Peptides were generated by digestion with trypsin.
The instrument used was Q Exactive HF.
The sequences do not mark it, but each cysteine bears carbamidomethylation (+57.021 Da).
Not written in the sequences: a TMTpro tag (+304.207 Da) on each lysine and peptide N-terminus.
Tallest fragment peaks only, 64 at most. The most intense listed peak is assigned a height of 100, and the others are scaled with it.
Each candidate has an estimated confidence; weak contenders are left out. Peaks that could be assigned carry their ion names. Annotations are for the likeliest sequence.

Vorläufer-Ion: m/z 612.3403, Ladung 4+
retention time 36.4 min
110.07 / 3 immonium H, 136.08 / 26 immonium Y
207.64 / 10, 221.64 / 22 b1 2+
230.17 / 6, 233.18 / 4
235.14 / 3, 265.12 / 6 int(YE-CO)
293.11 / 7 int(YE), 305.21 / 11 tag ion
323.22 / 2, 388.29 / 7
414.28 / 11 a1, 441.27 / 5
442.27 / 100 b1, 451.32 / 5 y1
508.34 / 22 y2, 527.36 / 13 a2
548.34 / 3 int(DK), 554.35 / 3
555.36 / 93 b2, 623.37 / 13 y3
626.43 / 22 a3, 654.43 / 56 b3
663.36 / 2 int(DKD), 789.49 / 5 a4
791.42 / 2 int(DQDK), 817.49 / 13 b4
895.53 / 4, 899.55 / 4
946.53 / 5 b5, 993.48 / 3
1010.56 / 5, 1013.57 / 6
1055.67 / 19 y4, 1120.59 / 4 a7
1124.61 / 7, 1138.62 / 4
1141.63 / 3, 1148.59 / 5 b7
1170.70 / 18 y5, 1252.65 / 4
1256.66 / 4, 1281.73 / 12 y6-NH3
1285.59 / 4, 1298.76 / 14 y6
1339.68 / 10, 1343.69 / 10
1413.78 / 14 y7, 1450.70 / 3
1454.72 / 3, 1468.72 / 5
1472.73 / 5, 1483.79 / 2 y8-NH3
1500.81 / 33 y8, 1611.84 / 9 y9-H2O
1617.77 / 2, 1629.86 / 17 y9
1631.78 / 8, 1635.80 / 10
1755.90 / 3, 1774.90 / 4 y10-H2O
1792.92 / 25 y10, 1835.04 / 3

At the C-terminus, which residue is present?
Lysine, i.e. K.

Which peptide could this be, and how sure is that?
HLVYESDQDKDGK
Reliability: almost certain
Not ruled out: none close

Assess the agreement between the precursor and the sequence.
Calculated m/z 612.3403 implies an error of 0.0 ppm.